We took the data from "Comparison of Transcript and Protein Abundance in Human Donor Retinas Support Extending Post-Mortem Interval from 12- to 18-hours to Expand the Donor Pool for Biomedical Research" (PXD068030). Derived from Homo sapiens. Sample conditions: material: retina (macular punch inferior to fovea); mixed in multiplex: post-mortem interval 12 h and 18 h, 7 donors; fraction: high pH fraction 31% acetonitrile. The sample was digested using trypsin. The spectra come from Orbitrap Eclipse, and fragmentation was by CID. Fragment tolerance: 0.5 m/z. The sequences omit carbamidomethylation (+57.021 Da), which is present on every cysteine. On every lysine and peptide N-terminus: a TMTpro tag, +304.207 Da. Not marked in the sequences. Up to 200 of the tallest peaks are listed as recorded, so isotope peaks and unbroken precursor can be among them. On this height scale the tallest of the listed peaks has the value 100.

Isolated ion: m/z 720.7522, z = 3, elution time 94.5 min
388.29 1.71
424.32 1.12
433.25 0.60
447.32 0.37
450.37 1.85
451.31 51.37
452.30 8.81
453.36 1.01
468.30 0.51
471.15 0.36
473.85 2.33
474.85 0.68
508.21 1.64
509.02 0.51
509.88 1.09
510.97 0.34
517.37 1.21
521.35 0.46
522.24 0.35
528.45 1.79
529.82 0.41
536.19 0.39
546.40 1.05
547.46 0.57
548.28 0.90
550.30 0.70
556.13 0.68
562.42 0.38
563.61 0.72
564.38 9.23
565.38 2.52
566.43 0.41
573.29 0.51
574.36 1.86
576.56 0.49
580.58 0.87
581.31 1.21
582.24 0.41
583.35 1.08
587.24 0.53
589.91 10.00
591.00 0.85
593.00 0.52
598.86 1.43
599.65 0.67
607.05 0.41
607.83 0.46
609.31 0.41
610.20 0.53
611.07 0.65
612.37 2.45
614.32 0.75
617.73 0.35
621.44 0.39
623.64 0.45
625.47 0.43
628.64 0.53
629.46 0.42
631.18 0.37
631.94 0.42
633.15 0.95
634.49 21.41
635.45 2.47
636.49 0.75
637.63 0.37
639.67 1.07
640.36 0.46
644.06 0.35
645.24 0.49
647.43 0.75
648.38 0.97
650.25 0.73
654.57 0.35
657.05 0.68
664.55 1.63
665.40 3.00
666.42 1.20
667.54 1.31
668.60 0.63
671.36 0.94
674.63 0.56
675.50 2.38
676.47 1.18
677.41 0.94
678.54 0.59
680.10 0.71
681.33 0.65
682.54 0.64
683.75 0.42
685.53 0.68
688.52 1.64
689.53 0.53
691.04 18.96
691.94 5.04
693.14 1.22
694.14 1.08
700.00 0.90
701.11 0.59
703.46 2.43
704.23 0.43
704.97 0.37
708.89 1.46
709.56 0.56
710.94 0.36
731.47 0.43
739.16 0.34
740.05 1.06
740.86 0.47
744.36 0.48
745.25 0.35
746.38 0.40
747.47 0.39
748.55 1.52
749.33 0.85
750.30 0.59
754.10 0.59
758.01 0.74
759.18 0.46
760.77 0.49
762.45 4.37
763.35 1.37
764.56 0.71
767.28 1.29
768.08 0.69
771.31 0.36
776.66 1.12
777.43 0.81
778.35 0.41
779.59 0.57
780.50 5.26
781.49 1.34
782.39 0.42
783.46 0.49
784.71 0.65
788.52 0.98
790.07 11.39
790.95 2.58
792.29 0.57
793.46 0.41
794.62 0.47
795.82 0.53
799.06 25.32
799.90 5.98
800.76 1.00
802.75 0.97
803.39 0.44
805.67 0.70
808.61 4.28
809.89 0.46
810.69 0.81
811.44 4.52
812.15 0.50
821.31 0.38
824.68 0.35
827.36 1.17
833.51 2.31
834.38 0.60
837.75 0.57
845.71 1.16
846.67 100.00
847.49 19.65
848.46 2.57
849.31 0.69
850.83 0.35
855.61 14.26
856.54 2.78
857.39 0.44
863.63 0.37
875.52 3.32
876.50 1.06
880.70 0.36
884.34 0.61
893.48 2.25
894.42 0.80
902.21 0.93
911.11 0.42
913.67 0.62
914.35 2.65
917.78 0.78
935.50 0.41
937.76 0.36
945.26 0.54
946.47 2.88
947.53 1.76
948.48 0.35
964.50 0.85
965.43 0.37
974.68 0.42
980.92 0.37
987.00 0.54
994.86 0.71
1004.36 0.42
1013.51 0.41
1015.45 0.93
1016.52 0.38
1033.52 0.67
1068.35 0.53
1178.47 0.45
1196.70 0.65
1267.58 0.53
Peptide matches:
  AASLEAVSYAIDTLK (99%)
Molecular formula: C85[13C]14H164N18[15N]4O30
Calculated mass: 2159.2335 Da
Error: +0.6 ppm
Share of listed intensity explained: 63%
Bond coverage: 6 of 14
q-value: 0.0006
Measured neutral mass: 2159.235 Da
Residues the ladder does not order: A1-V7, S8-A10
Marked peaks: 451.31 is y1, 452.30 is y1 13C, 564.38 is y2, 565.38 is y2 13C, 589.91 is b9-H2O^2+, 634.49 is b10^2+, 665.40 is y3, 666.42 is y3 13C, 691.04 is b11^2+, 762.45 is y4-H2O, 763.35 is y4-H2O 13C, 780.50 is y4, 781.49 is y4 13C, 790.07 is b13-H2O^2+, 799.06 is b13^2+, 846.67 is b14-H2O^2+, 855.61 is b14^2+, 875.52 is y5-H2O, 876.50 is y5-H2O 13C, 946.47 is b7, 947.53 is b7 13C